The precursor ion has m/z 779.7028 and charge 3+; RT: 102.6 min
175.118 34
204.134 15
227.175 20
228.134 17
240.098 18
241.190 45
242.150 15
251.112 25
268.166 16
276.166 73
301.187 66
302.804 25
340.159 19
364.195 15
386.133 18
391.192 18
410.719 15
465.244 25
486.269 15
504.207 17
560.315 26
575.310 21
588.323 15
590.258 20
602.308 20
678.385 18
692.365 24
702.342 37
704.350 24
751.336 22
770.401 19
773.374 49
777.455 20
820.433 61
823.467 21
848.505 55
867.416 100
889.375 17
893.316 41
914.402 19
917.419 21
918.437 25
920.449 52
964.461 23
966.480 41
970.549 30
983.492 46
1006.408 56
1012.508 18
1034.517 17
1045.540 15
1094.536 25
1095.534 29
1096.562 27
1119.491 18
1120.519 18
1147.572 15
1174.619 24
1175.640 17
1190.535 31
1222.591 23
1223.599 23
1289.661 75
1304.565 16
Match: (ac)-YHDFGC(cam)ALLANLFASEGQPGK
Estimated probability: 45%
Measured neutral mass: 2336.087 Da
Peak assignments:
- y2, 204.134
- y3, 301.187
- internal GQPG, 340.159
- y5, 486.269
- y7, 702.342
- y8, 773.374
- b7, 893.316
- b16-18(2+), 917.419
- y9, 920.449
- b8, 1006.408
- b9, 1119.491
- y11, 1147.572
- b10, 1190.535
- b11, 1304.565

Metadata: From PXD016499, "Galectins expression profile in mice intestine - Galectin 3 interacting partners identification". Source organism: Mus musculus. The digestion used trypsin. Fragment ions were generated by HCD.